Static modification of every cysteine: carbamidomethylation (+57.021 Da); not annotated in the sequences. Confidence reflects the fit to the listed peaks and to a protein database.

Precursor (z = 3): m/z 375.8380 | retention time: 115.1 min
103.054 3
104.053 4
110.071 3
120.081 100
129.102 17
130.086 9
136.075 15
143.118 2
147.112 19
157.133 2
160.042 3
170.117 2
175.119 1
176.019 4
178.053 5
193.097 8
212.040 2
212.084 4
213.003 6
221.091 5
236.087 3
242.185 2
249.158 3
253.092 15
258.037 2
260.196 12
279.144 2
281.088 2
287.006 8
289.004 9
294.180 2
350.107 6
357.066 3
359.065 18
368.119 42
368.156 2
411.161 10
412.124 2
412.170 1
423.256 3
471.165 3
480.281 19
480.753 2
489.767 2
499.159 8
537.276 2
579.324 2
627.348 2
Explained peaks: [(120.081, "imm(F)"), (368.119, "b3"), (147.112, "y1"), (480.281, "y4"), (129.102, "y1-H2O"), (136.075, "imm(Y)"), (253.092, "b2"), (260.196, "y2"), (130.086, "y1-NH3"), (499.159, "b4"), (193.097, "int GY-CO"), (350.107, "b3-H2O"), (221.091, "int GY"), (104.053, "imm(M)"), (423.256, "y3"), (471.165, "a4"), (110.071, "imm(H)"), (368.156, "int FGY"), (242.185, "y2-H2O"), (627.348, "y5")]
Match: DHDMFGYIK [high]
Modifications: none; Intensity explained: 73%; Bond coverage: 7 of 8; Source protein: NADH dehydrogenase [ubiquinone] 1 subunit C2 (Ndufc2, Q9CQ54); Location: 87-95

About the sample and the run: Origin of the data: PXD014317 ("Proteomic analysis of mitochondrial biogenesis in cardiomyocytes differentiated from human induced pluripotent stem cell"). Species in the dataset: Homo sapiens and Mus musculus. Recorded for this sample: material: heart; time: neonatal (postnatal day 1); extract: mitochondria-enriched protein extract. Proteolysis was carried out with trypsin. Instrument for these spectra: Q Exactive.